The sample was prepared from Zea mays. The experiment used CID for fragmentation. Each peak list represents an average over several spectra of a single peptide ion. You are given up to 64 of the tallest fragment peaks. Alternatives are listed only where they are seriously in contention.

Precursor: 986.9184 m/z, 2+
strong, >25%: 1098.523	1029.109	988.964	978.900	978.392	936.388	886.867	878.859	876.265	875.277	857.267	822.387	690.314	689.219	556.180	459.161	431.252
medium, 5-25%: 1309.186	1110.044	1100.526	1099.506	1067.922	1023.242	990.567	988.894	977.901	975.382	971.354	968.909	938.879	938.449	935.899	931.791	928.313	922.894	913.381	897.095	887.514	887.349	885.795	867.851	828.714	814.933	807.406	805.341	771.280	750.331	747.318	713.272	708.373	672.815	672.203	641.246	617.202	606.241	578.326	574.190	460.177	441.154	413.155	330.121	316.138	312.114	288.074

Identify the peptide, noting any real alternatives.
EAEEDDGEIYDEFGNLK, probability 99%

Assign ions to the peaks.
288.074 internal-DDG, 312.114 b3-H2O, 330.121 b3, 431.252 y4, 441.154 b4-H2O, 459.161 b4, 556.180 b5-H2O, 574.190 b5, 578.326 y5, 689.219 b6, 690.314 y6-NH3, 805.341 y7-NH3, 822.387 y7, 857.267 b8-H2O, 875.277 b8, 876.265 b8 M+1, 886.867 y15^2+, 913.381 y16-H2O^2+, 977.901 p-H2O^2+, 978.392 p-NH3^2+, 978.900 p-NH3^2+ M+1, 1098.523 y9

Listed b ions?
b3, b4, b5, b6 and b8.